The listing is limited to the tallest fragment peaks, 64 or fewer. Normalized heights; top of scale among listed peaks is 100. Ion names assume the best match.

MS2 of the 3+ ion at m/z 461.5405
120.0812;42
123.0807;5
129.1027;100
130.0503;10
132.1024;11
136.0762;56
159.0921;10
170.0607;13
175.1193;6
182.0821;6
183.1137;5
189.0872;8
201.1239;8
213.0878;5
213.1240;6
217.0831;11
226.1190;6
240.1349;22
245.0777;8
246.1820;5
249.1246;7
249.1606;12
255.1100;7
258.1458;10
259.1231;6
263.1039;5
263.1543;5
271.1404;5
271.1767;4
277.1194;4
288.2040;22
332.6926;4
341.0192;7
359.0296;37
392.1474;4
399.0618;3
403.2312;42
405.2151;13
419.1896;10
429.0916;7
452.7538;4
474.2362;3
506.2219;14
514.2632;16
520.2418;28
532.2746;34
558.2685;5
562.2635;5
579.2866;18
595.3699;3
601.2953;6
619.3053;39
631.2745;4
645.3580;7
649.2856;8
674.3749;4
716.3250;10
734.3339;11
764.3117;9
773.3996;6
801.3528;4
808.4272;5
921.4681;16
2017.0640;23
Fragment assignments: immonium F (120.0812), y(1) (132.1024), b(2)-H2O (240.1349), b(2) (258.1458), y(2)-NH3 (271.1767), y(2) (288.2040), int. EFD (392.1474), y(3) (403.2312), b(3) (405.2151), y(4)-H2O (514.2632), b(4) (520.2418), y(4) (532.2746), y(5)-H2O (601.2953), y(5) (619.3053), b(5)-H2O (631.2745), b(5) (649.2856), y(6)-H2O (716.3250), y(6) (734.3339), b(6) (764.3117)
Sequence: KEFDEDSEDRL, 99%
Monoisotopic mass: 1381.5998 Da
Bond coverage: 9 of 10
From protein: Septin-9 (SEPTIN9, Q9UHD8)
Organism: Homo sapiens
Residues the ladder does not order: K1-E2

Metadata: Material from Homo sapiens was analysed. No protease was added before measurement. The data come from orbitrap.